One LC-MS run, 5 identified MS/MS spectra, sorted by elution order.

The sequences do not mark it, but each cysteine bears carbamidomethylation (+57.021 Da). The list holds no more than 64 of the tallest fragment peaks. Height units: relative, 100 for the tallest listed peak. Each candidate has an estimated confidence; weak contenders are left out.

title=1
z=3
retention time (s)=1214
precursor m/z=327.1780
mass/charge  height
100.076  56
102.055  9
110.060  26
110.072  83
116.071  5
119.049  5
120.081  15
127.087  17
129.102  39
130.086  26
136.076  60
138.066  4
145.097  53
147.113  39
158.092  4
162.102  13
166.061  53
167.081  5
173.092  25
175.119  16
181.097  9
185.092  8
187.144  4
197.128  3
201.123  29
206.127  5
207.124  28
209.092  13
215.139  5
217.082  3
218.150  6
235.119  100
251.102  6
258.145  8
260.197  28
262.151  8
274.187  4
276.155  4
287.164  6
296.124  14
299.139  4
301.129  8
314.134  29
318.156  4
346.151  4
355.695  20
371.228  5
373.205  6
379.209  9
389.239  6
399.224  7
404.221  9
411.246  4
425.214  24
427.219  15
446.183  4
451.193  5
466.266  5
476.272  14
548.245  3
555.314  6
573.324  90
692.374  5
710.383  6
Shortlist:
* ATPHPSELK, 99%
PTMs: none
Molecular formula: C43H70N12O14
Calculated mass: 978.5134 Da
Precursor error: -1.3 ppm
From protein: Protein scribble homolog (SCRIB, Q14160)
Matched peaks: immonium E 102.055; immonium H 110.072; y1-H2O 129.102; y1-NH3 130.086; a2 145.097; y1 147.113; b2 173.092; y2 260.197; y5^2 287.164; int PSE-H2O 296.124; int PSE 314.134; y6^2 355.695; y3-H2O 371.228; y3 389.239; y7^2 404.221; int PSEL 427.219; int HPSE 451.193; y4 476.272; int PHPSE 548.245; y5-H2O 555.314; y5 573.324; y6-H2O 692.374; y6 710.383

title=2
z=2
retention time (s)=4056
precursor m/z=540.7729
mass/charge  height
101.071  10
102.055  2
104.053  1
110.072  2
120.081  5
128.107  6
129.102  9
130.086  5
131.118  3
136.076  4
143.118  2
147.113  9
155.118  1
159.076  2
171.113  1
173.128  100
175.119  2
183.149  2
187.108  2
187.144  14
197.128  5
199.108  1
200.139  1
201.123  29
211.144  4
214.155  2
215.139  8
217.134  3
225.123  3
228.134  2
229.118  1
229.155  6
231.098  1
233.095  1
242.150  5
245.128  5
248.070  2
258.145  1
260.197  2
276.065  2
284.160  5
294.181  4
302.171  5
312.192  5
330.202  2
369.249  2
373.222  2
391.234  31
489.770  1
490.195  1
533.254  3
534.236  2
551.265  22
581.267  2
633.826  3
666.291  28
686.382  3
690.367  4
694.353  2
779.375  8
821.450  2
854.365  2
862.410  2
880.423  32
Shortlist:
* TVTIN(+0.98)CPFK, 99%
PTMs: deamidation on N5
Molecular formula: C48H77N11O15S
Calculated mass: 1079.5321 Da
Precursor error: -0.8 ppm
From protein: Polymeric immunoglobulin receptor (PIGR, P01833)
Matched peaks: immonium F 120.081; y1-H2O 129.102; y1-NH3 130.086; y1 147.113; a2 173.128; int TI-CO 187.144; int TI-H2O 197.128; b2 201.123; int TI 215.139; int PF-CO 217.134; int IN(+0.98) 229.118; int PF 245.128; int N(+0.98)C-CO 248.070; int N(+0.98)C 276.065; b3-H2O 284.160; y2 294.181; b3 302.171; y3-H2O 373.222; y3 391.234; int TIN(+0.98)C 490.195; y4-H2O 533.254; y4-NH3 534.236; y4 551.265; y5 666.291; y6 779.375; y7-H2O 862.410; y7 880.423

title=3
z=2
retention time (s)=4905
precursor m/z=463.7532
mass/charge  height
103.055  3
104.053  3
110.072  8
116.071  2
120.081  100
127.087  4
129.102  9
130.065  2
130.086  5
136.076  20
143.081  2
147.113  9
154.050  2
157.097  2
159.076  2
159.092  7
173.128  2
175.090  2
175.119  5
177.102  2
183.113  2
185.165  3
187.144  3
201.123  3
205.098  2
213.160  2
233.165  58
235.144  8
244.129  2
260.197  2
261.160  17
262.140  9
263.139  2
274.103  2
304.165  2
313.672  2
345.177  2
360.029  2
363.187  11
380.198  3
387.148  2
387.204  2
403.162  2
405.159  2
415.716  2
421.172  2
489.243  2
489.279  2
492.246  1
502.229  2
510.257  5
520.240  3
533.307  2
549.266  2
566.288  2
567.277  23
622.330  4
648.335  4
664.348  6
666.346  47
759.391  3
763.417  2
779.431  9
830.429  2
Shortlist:
* FLVGFTN(+0.98)K, 99%
PTMs: deamidation on N7
Molecular formula: C45H67N9O12
Calculated mass: 925.4909 Da
Precursor error: +1.0 ppm
From protein: Translocon-associated protein subunit alpha (SSR1, P43307)
Matched peaks: immonium F 120.081; y1-H2O 129.102; y1-NH3 130.086; y1 147.113; int VG 157.097; int GF-CO 177.102; int LV-CO 185.165; int GF 205.098; int LV 213.160; a2 233.165; y2-H2O 244.129; b2 261.160; y2 262.140; int VGF 304.165; y3-H2O 345.177; y3 363.187; int GFTN(+0.98) 421.172; y4-H2O 492.246; y4 510.257; y5-H2O 549.266; y5 567.277; y6-H2O 648.335; y6 666.346; y7 779.431

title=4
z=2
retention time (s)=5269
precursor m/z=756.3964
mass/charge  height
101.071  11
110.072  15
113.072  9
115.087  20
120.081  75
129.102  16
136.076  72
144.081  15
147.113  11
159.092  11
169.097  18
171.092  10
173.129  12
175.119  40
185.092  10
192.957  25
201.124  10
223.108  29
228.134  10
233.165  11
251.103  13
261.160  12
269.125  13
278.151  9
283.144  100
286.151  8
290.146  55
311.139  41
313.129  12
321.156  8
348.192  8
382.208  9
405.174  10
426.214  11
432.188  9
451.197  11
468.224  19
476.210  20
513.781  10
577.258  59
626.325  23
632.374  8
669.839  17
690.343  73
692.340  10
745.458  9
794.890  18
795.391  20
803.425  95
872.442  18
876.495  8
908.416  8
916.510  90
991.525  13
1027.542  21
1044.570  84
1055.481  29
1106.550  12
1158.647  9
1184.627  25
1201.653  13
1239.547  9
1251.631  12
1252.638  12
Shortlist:
* FYR(+0.98)QLLLTADDR, 99%
PTMs: citrullination on R3
Molecular formula: C68H106N18O21
Calculated mass: 1510.7780 Da
Precursor error: +0.2 ppm
From protein: Fructose-bisphosphate aldolase A (ALDOA, P04075)
Matched peaks: immonium Q 101.071; immonium F 120.081; immonium Y 136.076; y1 175.119; a2 283.144; int R(+0.98)Q 286.151; y2 290.146; b2 311.139; int YR(+0.98) 321.156; y3 405.174; b3-NH3 451.197; b3 468.224; y4 476.210; y9-H2O^2 513.781; y5 577.258; y6 690.343; b5-NH3 692.340; y7 803.425; y8 916.510; y9-NH3 1027.542; y9 1044.570; y10-NH3 1184.627; y10 1201.653

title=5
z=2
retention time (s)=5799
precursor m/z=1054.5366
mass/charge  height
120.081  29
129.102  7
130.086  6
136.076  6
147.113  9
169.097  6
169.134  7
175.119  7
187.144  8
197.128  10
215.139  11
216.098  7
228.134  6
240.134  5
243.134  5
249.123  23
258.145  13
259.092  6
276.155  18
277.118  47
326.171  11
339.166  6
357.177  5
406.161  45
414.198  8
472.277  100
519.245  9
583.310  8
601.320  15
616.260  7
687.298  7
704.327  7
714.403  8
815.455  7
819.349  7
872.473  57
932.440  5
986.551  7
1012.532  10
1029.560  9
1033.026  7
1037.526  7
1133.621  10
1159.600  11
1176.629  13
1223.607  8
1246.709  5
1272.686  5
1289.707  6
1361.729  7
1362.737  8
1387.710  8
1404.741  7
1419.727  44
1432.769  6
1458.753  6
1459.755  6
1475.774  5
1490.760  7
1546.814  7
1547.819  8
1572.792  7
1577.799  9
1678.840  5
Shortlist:
* FEELNADLFR(+0.98)GTLEPVEK, 90%
PTMs: citrullination on R10
Molecular formula: C95H146N22O32
Calculated mass: 2107.0474 Da
Precursor error: +5.4 ppm
From protein: Heat shock-related 70 kDa protein 2 (HSPA2, P54652)
Matched peaks: immonium F 120.081; y1-H2O 129.102; y1-NH3 130.086; y1 147.113; int PV-CO 169.134; int TL-CO 187.144; int PV 197.128; int TL 215.139; int LN 228.134; int EL 243.134; a2 249.123; y2-H2O 258.145; int EE 259.092; y2 276.155; b2 277.118; int EPV 326.171; int ELN-H2O 339.166; int ELN 357.177; b3 406.161; int LNAD 414.198; y4 472.277; b4 519.245; y5-H2O 583.310; y5 601.320; b5-NH3 616.260; b6-NH3 687.298; b6 704.327; y6 714.403; y7 815.455; b7 819.349; y8 872.473; b8 932.440; y9-NH3 1012.532; y9 1029.560; y10-NH3 1159.600; y10 1176.629; y11-NH3 1272.686; y11 1289.707; y12-NH3 1387.710; y12 1404.741; y13-NH3 1458.753; y13-NH3+i 1459.755; y13 1475.774; y14-NH3 1572.792

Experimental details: This sample is of Homo sapiens origin. Experimental condition: material: saliva; clinical group: healthy; fraction: 2. The proteins underwent trypsin digestion. Ion dissociation was performed by HCD.